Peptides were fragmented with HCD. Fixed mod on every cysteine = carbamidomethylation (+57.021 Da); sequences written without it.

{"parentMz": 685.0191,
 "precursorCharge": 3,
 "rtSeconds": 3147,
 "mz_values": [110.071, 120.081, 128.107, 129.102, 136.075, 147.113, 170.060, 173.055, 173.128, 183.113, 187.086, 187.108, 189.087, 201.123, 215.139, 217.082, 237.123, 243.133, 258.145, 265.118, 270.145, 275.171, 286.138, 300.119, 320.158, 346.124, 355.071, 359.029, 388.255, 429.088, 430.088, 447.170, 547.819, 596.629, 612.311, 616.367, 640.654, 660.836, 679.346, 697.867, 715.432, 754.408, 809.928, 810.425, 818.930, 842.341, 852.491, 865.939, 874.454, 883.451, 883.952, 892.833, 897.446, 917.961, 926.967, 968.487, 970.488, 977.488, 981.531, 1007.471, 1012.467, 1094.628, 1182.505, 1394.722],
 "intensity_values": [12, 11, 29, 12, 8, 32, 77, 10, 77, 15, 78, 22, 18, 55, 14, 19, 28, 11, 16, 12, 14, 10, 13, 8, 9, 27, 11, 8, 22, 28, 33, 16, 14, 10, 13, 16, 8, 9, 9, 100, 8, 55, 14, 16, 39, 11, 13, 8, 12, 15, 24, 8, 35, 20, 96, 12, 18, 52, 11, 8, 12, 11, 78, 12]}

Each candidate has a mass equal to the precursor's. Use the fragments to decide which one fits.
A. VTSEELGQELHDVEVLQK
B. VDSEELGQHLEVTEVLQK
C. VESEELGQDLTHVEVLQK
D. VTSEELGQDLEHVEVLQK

Pick D, VTSEELGQDLEHVEVLQK. b and y ions matched in the spectrum: 13 for A, 5 for B, 7 for C and 17 for D.

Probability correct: 99%
Fragment matches: 147.113 [y1+], 275.171 [y2+], 388.255 [y3+], 616.367 [y5+], 715.432 [y6+], 852.491 [y7+], 981.531 [y8+], 1094.628 [y9+], 547.819 [y9++], 1394.722 [y12+], 697.867 [y12++], 754.408 [y13++], 818.930 [y14++], 883.451 [y15++], 926.967 [y16++], 977.488 [y17++], 201.123 [b2+], 129.102 [y1-H2O+], 258.145 [y2-NH3+], 660.836 [y11-NH3++], 809.928 [y14-H2O++], 810.425 [y14-NH3++], 874.454 [y15-H2O++], 917.961 [y16-H2O++], 968.487 [y17-H2O++], 183.113 [b2-H2O+], 270.145 [b3-H2O+], 173.128 [a2+], 679.346 [parent-NH3+++], 189.087 [internal TS], 215.139 [internal EL-CO], 217.082 [internal SE], 243.133 [internal EL], 346.124 [internal SEE], 447.170 [internal TSEE], 110.071 [H immonium], 883.952 [y15++ iso1]